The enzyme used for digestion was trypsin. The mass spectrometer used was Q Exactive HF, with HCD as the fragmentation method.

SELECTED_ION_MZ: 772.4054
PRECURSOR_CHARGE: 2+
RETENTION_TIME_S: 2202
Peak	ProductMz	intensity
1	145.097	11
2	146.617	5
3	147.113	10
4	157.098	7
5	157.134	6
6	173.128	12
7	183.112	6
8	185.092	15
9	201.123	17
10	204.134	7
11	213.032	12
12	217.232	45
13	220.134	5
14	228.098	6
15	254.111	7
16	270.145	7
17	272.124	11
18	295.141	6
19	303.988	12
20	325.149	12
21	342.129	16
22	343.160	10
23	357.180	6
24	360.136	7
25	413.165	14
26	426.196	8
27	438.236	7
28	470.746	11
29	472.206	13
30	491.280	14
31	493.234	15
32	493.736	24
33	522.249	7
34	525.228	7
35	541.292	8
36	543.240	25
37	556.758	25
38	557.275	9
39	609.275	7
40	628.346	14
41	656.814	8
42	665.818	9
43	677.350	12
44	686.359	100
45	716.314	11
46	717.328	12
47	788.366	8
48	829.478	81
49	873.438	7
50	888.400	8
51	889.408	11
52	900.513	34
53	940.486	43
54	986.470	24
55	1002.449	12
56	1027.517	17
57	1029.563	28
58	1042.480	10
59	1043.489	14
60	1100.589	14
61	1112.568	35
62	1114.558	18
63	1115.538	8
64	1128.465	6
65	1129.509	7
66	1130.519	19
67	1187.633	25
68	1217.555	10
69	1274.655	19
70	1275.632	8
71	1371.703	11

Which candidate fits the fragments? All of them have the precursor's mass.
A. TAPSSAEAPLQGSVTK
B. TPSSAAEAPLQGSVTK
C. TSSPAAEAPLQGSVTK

The answer is A. Ion types: b and y; matched: 12 for A, 6 for B and 6 for C.

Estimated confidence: secure
Fragment ions:
| m/z | ion |
|---|---|
| 145.097 | a2+ |
| 147.113 | y1+ |
| 254.111 | internal-PSS-H2O |
| 270.145 | b3+ |
| 272.124 | internal-PSS |
| 343.160 | internal-APSS |
| 357.180 | b4+ |
| 426.196 | b5-H2O+ |
| 472.206 | internal-PSSAE |
| 491.280 | y5+ |
| 543.240 | internal-PSSAEA |
| 677.350 | y14-H2O++ |
| 686.359 | y14++ |
| 829.478 | y8+ |
| 900.513 | y9+ |
| 1029.563 | y10+ |
| 1100.589 | y11+ |
| 1187.633 | y12+ |
| 1274.655 | y13+ |
| 1371.703 | y14+ |